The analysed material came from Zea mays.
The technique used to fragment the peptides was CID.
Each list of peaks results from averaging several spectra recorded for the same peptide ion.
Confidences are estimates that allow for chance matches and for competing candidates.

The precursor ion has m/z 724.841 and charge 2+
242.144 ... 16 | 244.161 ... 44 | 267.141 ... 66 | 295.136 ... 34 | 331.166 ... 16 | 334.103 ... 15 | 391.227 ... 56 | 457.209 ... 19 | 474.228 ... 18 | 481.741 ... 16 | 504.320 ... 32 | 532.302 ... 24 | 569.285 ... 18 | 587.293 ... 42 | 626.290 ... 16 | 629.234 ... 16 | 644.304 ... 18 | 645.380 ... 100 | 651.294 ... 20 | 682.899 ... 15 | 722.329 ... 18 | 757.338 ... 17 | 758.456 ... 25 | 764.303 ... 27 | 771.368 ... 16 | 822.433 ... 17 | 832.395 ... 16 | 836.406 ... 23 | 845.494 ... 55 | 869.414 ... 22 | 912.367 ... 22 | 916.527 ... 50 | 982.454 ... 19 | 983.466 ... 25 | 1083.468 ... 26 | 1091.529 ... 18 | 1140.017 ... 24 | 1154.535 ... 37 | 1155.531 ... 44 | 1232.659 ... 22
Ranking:
1. FFADM(+15.99)WMLFPK 65%
2. FFADMWM(+15.99)LFPK 30%
Too few site-determining ions to place the modification firmly.
Annotation, assuming the first: a2 267.141; y3 391.227; y2 244.161; y9+i 1155.531; y9 1154.535; b2 295.136; y4 504.320; y8 1083.468; y10(2+) 651.294; internal-ADM(+15.99) 334.103